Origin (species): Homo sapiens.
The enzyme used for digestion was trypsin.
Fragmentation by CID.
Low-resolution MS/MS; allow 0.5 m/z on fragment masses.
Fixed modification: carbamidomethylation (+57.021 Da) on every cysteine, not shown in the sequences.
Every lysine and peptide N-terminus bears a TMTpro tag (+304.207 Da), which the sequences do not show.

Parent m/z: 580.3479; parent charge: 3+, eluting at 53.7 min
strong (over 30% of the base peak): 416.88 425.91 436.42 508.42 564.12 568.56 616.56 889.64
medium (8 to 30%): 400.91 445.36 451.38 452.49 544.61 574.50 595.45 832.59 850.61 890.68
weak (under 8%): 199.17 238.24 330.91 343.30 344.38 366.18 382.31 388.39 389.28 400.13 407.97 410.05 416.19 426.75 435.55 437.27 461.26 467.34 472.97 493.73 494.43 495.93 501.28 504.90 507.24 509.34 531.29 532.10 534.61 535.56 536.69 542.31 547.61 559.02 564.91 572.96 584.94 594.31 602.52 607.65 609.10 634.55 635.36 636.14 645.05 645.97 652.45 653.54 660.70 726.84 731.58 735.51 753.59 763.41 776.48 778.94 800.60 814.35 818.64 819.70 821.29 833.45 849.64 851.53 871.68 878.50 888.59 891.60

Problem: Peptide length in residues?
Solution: It has 12 residues.

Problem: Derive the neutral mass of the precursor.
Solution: Evaluating 3 × (m/z − 1.00728) gives 1738.022 Da.

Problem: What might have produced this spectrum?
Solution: ELLASAPTGSGK, 0.99

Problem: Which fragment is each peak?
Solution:
m/z 416.88: y6-H2O++
m/z 425.91: y6++
m/z 436.42: b6-H2O++
m/z 445.36: b6++
m/z 451.38: y1
m/z 461.26: y7++
m/z 504.90: y8++
m/z 508.42: y2
m/z 509.34: y2 iso1
m/z 544.61: b8++
m/z 564.12: b9-H2O++
m/z 572.96: b9++
m/z 574.50: p-H2O+++
m/z 595.45: y3
m/z 616.56: b10++
m/z 634.55: y4-H2O
m/z 635.36: y4-H2O iso1
m/z 652.45: y4
m/z 731.58: b4
m/z 800.60: b5-H2O
m/z 818.64: b5
m/z 819.70: b5 iso1
m/z 832.59: y6-H2O
m/z 833.45: y6-H2O iso1
m/z 850.61: y6
m/z 851.53: y6 iso1
m/z 889.64: b6
m/z 890.68: b6 iso1

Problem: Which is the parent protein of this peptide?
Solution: Probable ATP-dependent RNA helicase DDX52 (DDX52, Q9Y2R4), residues 204 to 215.

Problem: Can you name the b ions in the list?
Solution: b4, b5, b6, b8, b9 and b10.